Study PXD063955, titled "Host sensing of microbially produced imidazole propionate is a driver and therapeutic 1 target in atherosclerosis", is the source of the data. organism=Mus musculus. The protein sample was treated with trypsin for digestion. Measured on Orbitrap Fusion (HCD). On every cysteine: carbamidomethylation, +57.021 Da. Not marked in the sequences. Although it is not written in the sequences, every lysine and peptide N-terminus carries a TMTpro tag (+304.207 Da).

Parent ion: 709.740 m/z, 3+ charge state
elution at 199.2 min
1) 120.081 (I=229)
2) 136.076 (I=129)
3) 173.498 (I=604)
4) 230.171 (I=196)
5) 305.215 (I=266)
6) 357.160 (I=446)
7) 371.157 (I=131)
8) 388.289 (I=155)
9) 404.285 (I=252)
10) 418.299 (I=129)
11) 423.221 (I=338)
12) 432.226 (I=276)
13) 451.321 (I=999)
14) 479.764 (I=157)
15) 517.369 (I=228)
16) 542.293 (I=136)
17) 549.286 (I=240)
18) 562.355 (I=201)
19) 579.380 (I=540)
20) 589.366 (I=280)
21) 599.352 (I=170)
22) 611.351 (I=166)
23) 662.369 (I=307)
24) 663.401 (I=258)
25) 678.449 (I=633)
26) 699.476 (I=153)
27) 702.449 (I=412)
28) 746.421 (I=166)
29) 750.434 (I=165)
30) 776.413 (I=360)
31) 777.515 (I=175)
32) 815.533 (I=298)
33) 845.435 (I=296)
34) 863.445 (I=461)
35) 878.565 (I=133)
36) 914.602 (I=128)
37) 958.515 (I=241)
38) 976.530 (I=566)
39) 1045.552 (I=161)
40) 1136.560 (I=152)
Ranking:
#1 EDINSLCLTVVQK	99%
Mods: only the fixed ones
Intensity explained: 49%
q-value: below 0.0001
Species: Mus musculus
Measured neutral mass: 2126.198 Da
Fragment assignments:
305.215	intact tag
451.321	y(1)
549.286	b(2)
562.355	y(2)-NH3
579.380	y(2)
662.369	b(3)
678.449	y(3)
776.413	b(4)
777.515	y(4)
845.435	b(5)-H2O
863.445	b(5)
878.565	y(5)
958.515	b(6)-H2O
976.530	b(6)
1136.560	b(7)